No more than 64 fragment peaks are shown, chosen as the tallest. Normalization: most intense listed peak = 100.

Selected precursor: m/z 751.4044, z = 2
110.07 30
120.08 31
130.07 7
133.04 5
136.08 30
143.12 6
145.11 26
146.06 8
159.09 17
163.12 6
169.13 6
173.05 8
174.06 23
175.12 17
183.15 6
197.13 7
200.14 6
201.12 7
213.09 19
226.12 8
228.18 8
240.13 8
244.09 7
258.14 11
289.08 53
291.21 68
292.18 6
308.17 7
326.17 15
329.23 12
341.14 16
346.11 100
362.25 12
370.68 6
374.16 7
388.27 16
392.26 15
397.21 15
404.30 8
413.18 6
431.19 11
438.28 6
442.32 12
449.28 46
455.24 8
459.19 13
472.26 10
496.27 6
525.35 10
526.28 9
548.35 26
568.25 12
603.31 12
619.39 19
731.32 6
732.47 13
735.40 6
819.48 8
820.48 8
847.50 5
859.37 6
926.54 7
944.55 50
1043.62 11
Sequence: [Acetyl]-MDGIVPDIAVGTK[iTRAQ4plex]
Conf.: very strong
Modified residues: acetylation on the N-terminus and an iTRAQ 4-plex tag on K13
Monoisotopic mass: 1500.7980 Da
Precursor mass error: -2.5 ppm
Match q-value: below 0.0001
Measured neutral mass: 1500.794 Da
Residues the ladder does not order: none
Identified fragments:
b3	346.11
y1	291.21
b2	289.08
y8	944.55
y3	449.28
tag ion	145.11
y4	548.35
b1	174.06
y5	619.39
int. PD	213.09
int. PDI	326.17
y2	392.26
int. PDIA	397.21
b4	459.19
y6	732.47
y9	1043.62
a4	431.19
int. VGT	258.14
int. VGT-H2O	240.13
int. DG	173.05
a1	146.06
int. VP	197.13
y8-H2O	926.54
int. VP-CO	169.13
int. PDIAV	496.27
y7	847.50

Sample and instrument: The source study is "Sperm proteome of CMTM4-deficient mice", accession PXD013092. Organism(s): Mus musculus. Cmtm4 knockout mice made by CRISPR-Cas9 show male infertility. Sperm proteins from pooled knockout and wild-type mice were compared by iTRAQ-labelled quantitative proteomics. The sample: material: sperm; itraq mix: Cmtm4 knockout and wild type. Protein cleavage by trypsin. MS/MS acquired on Q Exactive.